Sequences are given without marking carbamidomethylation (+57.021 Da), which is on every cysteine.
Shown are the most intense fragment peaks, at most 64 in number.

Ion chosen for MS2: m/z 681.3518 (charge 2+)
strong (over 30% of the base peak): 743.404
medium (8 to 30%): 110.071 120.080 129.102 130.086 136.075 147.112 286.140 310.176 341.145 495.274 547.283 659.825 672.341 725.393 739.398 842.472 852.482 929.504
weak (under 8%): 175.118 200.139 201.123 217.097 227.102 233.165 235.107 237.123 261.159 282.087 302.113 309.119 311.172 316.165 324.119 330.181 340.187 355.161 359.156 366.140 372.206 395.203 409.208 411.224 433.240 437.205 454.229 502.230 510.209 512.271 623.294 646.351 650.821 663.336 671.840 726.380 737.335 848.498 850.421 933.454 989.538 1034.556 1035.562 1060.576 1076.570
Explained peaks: 147.112 -> y1+ | 433.240 -> y5+ | 547.283 -> y6+ | 646.351 -> y7+ | 743.404 -> y8+ | 372.206 -> y8++ | 842.472 -> y9+ | 929.504 -> y10+ | 1076.570 -> y11+ | 286.140 -> b3+ | 129.102 -> y1-H2O+ | 130.086 -> y1-NH3+ | 200.139 -> y2-H2O+ | 201.123 -> y2-NH3+ | 725.393 -> y8-H2O+ | 726.380 -> y8-NH3+ | 502.230 -> b5-H2O+ | 217.097 -> int FS-H2O | 233.165 -> int IF-CO | 235.107 -> int FS | 261.159 -> int IF | 311.172 -> int PVN | 120.080 -> immonium F
First choice: GDIFSVPVNGGTAK (prob. 0.90)
Mods: none; Precursor mass error: -7.1 ppm; Intensity explained: 52%; Order not fixed by the main ion series: G1-I3, G10-A13

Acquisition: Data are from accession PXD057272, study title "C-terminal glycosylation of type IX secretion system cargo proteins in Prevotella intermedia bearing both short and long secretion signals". Sample origin: Prevotella intermedia ATCC 25611 = DSM 20706. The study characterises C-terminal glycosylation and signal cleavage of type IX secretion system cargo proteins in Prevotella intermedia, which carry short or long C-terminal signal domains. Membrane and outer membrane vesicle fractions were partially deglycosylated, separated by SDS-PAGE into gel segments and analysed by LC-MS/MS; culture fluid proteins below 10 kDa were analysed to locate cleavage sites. Sample details: strain: ATCC 25611; medium: brain-heart infusion and tryptic soy broth with hemin, vitamin K and cysteine; time: 24 h growth. Digestion was done with trypsin. Spectrometer: Orbitrap Fusion Lumos.